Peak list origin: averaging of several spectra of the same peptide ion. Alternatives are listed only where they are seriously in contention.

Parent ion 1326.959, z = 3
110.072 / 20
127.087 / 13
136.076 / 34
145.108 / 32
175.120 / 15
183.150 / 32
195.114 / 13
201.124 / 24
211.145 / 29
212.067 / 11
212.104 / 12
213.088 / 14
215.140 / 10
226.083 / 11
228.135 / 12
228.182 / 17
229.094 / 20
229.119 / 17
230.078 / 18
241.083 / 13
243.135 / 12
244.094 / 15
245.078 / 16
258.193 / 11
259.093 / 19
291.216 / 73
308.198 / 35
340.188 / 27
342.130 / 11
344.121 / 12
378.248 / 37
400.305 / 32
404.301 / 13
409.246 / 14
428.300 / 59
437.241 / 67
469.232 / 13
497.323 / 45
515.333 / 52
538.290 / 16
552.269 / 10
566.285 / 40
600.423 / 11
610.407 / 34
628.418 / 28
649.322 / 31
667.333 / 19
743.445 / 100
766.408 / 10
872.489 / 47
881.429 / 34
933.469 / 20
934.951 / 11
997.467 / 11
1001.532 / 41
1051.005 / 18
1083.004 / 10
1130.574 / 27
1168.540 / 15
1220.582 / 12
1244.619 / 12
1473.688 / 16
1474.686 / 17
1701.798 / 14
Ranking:
#1 (itraq4)-LGLSIDEEENNDIDLPPLEETVDATDSK(itraq4)M(ox)EEVD, probability 0.90
Modifications: an iTRAQ 4-plex tag on the N-terminus, an iTRAQ 4-plex tag on K28 and oxidation on M29; Chemical formula: C161[13C]6H268N38[15N]2O69S; Share of listed intensity explained: 56%; Bonds covered: 13 of 32; Order not shown by the fragments: G2-L3, N11-D12, I13-D14, P16-D26, S27-D33
Peak labels: 145.108 [intact tag], 258.193 [b1], 308.198 [internal LPP], 340.188 [internal PLE], 344.121 [internal NND], 400.305 [a3], 428.300 [b3], 437.241 [internal PPLE], 469.232 [internal PLEE], 497.323 [b4-H2O], 515.333 [b4], 566.285 [internal PPLEE], 600.423 [a5], 610.407 [b5-H2O], 628.418 [b5], 667.333 [internal PPLEET], 743.445 [b6], 872.489 [b7], 933.469 [y7-CH4SO], 997.467 [y7], 1001.532 [b8], 1051.005 [y18-CH4SO 2+], 1083.004 [y18 2+], 1130.574 [b9], 1220.582 [y10-CH4SO], 1244.619 [b10], 1473.688 [b12], 1474.686 [b12 isotope], 1701.798 [b14]

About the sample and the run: The sample material stems from Plasmodium falciparum. For these spectra the fragmentation method was HCD.